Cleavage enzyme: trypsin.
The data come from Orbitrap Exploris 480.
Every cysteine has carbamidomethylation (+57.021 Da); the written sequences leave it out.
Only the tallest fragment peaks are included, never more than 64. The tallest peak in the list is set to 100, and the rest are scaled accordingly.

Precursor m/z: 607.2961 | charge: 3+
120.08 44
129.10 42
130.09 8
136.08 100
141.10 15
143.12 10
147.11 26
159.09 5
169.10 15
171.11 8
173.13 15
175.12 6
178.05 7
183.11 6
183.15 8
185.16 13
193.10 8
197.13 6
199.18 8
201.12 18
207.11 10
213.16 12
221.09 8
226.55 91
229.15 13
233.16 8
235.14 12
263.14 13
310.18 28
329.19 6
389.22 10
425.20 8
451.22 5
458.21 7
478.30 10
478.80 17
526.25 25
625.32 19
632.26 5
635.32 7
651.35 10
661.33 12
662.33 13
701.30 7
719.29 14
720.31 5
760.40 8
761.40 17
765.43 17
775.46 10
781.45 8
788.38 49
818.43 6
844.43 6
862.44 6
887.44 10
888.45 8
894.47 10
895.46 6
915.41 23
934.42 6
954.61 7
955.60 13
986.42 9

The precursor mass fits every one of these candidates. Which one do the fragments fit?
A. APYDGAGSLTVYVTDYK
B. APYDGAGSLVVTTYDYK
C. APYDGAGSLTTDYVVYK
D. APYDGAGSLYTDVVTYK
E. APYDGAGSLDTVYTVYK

APYDGAGSLTVYVTDYK, candidate A. In terms of matched b and y ions, the counts are 10 for A, 6 for B, 6 for C, 5 for D and 5 for E.

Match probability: 99%
Marked peaks:
136.08	immonium Y
788.38	y6
129.10	y1-H2O
310.18	y2
147.11	y1
526.25	y4
915.41	b10-H2O
625.32	y5
169.10	b2
141.10	a2
719.29	b8
887.44	y7
425.20	y3
130.09	y1-NH3
701.30	b8-H2O
632.26	b7